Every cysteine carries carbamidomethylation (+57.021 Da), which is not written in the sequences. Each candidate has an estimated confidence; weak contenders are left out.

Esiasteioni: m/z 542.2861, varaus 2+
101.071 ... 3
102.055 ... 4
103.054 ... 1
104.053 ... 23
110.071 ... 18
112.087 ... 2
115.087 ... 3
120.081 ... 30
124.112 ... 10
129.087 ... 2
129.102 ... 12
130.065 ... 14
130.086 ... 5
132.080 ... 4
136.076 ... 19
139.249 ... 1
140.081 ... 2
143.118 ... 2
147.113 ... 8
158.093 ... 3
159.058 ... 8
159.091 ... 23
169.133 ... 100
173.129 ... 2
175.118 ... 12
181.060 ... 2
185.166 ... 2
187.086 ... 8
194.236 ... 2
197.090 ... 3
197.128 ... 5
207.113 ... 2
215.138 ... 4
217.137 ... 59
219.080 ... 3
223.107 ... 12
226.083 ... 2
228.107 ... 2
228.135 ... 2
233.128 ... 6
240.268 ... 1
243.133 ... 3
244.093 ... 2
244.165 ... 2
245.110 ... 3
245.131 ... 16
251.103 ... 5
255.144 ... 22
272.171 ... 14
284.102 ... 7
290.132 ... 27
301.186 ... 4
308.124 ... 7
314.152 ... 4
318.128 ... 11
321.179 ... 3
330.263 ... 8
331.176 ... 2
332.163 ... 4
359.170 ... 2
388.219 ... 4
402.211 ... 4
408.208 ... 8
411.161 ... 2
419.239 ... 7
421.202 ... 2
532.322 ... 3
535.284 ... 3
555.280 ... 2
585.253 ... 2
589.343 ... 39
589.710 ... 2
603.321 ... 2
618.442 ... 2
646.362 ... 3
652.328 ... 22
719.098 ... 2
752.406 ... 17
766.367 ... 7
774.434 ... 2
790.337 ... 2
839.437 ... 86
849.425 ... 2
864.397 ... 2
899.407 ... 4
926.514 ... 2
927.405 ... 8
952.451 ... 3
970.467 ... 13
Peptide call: LMSYGLFPR
P(correct): 0.99
Calculated monoisotopic mass: 1082.5583 Da
Precursor mass error: -0.6 ppm
Explained intensity: 47%
Cleavages seen: 7 of 8
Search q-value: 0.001
Source protein: Dihydroorotate dehydrogenase (quinone), mitochondrial (DASC09_035950, A0AAV5QNY5)
Neutral mass: 1082.558 Da
Residues the ladder does not order: L1-M2
Interpreted peaks: y7+ = 839.437, a2+ = 217.137, y5+ = 589.343, Imm-F = 120.081, Imm-M = 104.053, y2-NH3+ = 255.144, Imm-Y = 136.076, y6+ = 752.406, b2+ = 245.131, y2+ = 272.171, y1+ = 175.118, SY-CO internal = 223.107, y3+ = 419.239, SYG internal = 308.124, SY internal = 251.103, y3-NH3+ = 402.211, b3-H2O+ = 314.152, b3+ = 332.163, y4+ = 532.322, MS internal = 219.080, y1-NH3+ = 158.093, Imm-R-NH3 = 112.087

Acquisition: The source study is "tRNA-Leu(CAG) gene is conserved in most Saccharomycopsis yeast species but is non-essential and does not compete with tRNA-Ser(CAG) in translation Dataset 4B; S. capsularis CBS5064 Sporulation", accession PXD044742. Organism of origin: Saccharomycopsis capsularis. The sample: strain: CBS 5064; material: cells; treatment: sporulation conditions; medium: YM agar; time: 24 days at 25 °C. Enzyme: trypsin. Acquisition instrument: Q Exactive. Note that fragments of known charge are reported as if singly charged.